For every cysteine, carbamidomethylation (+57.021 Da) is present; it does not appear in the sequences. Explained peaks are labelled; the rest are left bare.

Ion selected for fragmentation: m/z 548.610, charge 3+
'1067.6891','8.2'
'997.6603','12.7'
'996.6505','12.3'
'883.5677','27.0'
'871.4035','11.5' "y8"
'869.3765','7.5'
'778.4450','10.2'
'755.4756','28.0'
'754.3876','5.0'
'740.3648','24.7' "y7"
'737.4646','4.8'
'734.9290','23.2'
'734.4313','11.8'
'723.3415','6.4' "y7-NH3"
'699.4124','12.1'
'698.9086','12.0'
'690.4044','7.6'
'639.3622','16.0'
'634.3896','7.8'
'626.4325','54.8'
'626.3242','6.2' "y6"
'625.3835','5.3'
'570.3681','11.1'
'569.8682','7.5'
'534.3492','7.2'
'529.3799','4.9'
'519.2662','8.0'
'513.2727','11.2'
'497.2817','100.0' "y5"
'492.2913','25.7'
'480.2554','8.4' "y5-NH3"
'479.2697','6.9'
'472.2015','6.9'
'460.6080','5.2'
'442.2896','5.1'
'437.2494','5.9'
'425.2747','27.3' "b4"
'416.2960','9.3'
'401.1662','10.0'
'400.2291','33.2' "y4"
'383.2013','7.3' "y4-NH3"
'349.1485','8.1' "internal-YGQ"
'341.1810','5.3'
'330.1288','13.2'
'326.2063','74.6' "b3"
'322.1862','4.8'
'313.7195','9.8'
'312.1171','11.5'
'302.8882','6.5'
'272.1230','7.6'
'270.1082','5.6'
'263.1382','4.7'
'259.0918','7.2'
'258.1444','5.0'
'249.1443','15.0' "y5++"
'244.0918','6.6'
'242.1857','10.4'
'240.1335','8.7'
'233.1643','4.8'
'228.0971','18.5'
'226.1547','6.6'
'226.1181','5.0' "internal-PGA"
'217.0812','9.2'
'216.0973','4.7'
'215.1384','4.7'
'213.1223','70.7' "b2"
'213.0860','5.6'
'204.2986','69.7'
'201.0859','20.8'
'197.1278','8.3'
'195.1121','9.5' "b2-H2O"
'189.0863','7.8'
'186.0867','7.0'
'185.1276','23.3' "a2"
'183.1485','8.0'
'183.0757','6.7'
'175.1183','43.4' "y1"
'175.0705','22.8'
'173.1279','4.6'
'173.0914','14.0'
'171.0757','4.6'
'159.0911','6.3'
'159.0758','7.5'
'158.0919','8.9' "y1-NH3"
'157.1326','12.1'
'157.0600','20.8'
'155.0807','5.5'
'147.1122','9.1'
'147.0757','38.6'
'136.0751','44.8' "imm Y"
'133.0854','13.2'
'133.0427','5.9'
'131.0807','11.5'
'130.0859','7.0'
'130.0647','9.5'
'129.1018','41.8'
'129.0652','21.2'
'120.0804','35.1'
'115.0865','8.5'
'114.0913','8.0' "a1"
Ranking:
1. [Acetyl]-VALVYGQMNEPPGAR	0.90
PTMs: acetylation on the N-terminus; Chemical formula: C72H114N20O22S; Share of listed intensity explained: 35%; Backbone bonds with an ion: 9 of 14; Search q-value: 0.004; Precursor neutral mass: 1642.808 Da; Order taken from the database: V1-A2, Y5-Q7, P12-A14

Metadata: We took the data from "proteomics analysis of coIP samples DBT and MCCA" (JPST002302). In terms of species, the sample is from Mus musculus. Sample conditions: genotype: wild type; treatment: anti-MCCA antibody pull-down. Enzyme: trypsin. Fragmentation by HCD; spectra measured on Q Exactive.